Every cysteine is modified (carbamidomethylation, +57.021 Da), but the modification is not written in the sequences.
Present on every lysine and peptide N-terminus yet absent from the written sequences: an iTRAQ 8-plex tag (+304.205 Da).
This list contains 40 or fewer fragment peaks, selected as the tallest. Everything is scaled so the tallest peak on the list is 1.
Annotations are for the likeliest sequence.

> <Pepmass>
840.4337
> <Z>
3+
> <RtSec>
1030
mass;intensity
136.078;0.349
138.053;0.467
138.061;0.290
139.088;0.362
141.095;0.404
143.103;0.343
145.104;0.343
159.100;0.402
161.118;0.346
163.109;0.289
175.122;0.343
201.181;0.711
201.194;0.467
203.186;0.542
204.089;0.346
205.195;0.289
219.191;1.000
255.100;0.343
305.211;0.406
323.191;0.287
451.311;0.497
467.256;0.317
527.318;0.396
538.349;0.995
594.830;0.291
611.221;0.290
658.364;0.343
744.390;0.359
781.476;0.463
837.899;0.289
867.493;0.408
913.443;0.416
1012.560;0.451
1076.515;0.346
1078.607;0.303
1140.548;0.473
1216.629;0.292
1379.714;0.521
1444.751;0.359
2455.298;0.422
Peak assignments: 451.31 y(1)+ | 538.35 y(2)+ | 781.48 y(5)+ | 1140.55 y(8)+ | 1379.71 b(8)+ | 867.49 b(5)-CH4SO+ | 1444.75 b(9)-CH4SO+ | 136.08 immonium Y | 305.21 cleaved tag
Top hit: M[+15.9949]RPPEYWVEDDGSVSK (prob. 85%) or something unlisted (prob. 15%)
Elemental formula: C97[13C]14H171N27[15N]2O35S
Calculated monoisotopic mass: 2518.2623 Da
Backbone bonds with an ion: 4 of 15
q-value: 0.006
Observed mass: 2518.279 Da

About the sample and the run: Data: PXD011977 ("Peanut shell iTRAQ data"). The sample originates from Arachis hypogaea. Proteins were proteolysed with trypsin. Data were collected on TripleTOF 5600.